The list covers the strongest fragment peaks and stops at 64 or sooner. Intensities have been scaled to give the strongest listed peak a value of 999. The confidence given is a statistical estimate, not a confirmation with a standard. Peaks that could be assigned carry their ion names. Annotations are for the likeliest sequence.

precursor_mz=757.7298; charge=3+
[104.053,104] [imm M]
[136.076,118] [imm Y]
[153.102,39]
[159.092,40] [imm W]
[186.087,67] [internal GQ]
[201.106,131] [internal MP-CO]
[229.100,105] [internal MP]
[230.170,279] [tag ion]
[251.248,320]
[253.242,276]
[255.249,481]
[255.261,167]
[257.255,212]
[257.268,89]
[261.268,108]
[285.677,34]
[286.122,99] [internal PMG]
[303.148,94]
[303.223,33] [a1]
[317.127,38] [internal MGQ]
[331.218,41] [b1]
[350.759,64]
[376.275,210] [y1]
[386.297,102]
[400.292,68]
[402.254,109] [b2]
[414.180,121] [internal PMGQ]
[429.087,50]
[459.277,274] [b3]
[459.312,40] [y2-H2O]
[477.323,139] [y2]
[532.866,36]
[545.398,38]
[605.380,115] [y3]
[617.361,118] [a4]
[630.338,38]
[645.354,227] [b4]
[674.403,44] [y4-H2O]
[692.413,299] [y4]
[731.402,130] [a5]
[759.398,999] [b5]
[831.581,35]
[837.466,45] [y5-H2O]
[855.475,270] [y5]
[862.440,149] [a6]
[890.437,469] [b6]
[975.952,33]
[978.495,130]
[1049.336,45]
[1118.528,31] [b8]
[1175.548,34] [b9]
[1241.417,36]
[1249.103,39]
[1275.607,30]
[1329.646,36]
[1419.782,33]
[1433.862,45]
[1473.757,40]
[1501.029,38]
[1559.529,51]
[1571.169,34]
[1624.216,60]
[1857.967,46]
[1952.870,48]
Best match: [+229.1629]-TAGWNMPMGQIYSQTK[+229.1629], 99%
Modified residues: a TMT 6/10/11-plex tag on the N-terminus and a TMT 6/10/11-plex tag on K16
Chemical formula: C95[13C]8H161N23[15N]2O28S2
Calculated mass: 2270.1593 Da
Precursor error: +3.6 ppm
Bond coverage: 13 of 15
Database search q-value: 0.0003
Species: Cyprinodon variegatus
Neutral mass: 2270.168 Da
Residues the ladder does not order: P7-M8, Q10-I11

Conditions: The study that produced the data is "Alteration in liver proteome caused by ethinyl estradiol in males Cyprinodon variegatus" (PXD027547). Sample origin: Cyprinodon variegatus. Sample details: run type: fraction series; material: liver; sex: male; TMT mix: 5 ethinyl estradiol 100 ng/L pools and 5 solvent control (DMSO) pools; time: 7 days exposure. Digestion protease: trypsin. Data acquired on LTQ Orbitrap Elite.